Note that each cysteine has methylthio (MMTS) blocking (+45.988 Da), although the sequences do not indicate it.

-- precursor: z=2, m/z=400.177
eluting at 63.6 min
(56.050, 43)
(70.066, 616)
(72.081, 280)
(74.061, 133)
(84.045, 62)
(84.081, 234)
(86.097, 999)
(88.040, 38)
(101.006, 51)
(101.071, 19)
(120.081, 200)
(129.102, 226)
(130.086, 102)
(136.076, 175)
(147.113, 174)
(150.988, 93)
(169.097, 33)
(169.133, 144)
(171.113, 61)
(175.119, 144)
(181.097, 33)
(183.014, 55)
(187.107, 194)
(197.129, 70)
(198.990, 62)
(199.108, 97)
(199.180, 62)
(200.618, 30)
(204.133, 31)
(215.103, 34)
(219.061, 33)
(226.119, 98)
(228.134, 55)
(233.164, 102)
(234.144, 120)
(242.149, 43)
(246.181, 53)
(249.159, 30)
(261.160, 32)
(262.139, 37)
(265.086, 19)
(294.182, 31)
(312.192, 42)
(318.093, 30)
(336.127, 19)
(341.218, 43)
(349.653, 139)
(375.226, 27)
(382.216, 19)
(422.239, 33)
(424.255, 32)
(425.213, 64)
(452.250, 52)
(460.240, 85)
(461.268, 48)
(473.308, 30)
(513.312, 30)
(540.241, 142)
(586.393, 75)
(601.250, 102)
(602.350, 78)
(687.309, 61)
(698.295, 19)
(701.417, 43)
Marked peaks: {"P immonium": 70.066, "K-17 immonium": 84.081, "y1-18": 129.102, "F immonium": 120.081, "y1": 147.113, "y6(2+)": 349.653, "a1": 74.061, "y2": 234.144, "y1-17": 130.086, "y5": 601.250, "b2": 199.108, "a2": 171.113, "y4": 452.250, "b2-18": 181.097, "internal-PCA": 318.093, "y6": 698.295}
Likeliest peptide: TPCAFSK
Posterior probability: 99%
Competing matches: none close
Modified residues: only the fixed ones; Chemical formula: C34H54N8O10S2; Matched intensity: 37%; Bonds covered: 5 of 6; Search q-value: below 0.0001; Species: Saccharomyces cerevisiae; Observed mass: 798.339 Da

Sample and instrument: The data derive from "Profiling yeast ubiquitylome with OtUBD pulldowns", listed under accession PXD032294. Material from Saccharomyces cerevisiae was analysed. The protease here was trypsin. These spectra were measured on Q Exactive.